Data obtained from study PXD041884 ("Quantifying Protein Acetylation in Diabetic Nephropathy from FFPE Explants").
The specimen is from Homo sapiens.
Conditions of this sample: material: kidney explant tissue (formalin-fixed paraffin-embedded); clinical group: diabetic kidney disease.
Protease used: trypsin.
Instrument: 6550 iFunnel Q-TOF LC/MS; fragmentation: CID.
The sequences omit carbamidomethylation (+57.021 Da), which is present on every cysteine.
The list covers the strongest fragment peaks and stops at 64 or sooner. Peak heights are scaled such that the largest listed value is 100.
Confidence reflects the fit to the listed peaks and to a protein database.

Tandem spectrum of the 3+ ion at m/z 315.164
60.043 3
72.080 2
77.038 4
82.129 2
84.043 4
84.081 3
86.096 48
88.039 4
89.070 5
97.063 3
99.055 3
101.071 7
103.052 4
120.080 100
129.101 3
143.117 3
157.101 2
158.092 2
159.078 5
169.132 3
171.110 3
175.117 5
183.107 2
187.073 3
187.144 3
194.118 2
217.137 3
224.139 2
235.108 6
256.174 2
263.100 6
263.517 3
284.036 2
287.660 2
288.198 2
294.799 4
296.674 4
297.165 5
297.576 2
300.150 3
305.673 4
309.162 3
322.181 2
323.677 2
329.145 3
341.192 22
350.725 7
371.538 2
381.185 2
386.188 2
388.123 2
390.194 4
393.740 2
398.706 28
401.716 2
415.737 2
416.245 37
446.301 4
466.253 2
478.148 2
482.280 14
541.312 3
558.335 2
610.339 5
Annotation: 175.117 y1 | 288.198 y2 | 482.280 y4 | 610.339 y5 | 305.673 y5++ | 341.192 y6++ | 398.706 y7++ | 263.100 b2 | 158.092 y1-NH3 | 297.165 y5-NH3++ | 390.194 y7-NH3++ | 235.108 a2 | 309.162 p-H2O+++ | 84.043 imm(Q-NH3) | 86.096 imm(L/I) | 88.039 imm(D) | 101.071 imm(Q) | 120.080 imm(F)
Top hit: FDAQGHLR
Match confidence: near certain
Modifications: none
Theoretical neutral mass: 942.4672 Da
Matched intensity: 62%
Bond coverage: 6 of 7
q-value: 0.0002
Protein's organism: Homo sapiens
Observed mass: 942.470 Da